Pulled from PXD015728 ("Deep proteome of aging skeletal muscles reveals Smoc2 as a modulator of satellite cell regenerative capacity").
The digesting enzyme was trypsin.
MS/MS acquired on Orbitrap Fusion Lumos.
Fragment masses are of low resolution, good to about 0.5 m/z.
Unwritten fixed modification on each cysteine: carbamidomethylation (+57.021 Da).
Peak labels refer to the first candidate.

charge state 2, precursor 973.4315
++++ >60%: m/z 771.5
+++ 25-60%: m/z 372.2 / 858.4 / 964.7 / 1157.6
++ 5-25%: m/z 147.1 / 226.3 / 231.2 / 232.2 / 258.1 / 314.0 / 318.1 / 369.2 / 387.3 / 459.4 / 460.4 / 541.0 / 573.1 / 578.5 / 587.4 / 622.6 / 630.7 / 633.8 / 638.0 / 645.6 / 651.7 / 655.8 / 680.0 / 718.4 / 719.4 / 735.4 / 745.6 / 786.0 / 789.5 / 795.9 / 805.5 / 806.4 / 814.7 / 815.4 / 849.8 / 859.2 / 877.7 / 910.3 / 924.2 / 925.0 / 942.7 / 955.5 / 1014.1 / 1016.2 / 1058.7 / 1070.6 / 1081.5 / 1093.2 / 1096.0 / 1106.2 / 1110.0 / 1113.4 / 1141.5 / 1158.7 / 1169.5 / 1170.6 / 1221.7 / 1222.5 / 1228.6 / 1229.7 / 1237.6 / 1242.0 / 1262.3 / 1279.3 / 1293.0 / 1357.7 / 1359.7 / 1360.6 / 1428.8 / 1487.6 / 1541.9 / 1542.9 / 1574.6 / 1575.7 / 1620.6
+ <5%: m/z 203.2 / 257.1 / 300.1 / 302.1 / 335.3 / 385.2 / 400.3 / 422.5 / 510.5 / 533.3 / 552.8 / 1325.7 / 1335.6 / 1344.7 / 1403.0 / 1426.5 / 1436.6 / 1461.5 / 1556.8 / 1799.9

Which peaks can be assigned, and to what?
147.1  y1
372.2  y3
459.4  y4
587.4  y5
805.5  y7
942.7  y8
1070.6  y9
1157.6  y10
1357.7  y12
1541.9  y14
771.5  y14++
231.2  b2
318.1  b3
789.5  b8
1141.5  b11
1359.7  b13
1487.6  b14
1574.6  b15
1799.9  b17
258.1  y2-NH3
300.1  b3-H2O
387.3  b4-H2O
1556.8  b15-H2O
203.2  a2
718.4  y6 or b7
858.4  y16++ or b9-H2O
1228.6  b12 or y11
964.7  precursor-H2O++
460.4  y4 isotope
1158.7  y10 isotope
1360.6  b13 isotope
1542.9  y14 isotope
1575.7  b15 isotope

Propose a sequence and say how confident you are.
TESSPSEASQHSMQSPQK
ID confidence: firm
Also possible: none

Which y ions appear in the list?
y1, y3, y4, y5, y7, y8, y9, y10, y12 and y14.

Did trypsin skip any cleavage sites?
Zero.

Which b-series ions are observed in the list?
b2, b3, b8, b11, b13, b14, b15 and b17.

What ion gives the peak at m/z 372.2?
At m/z 372.2: y3, corresponding to the last 3 residues (PQK), charge 1+.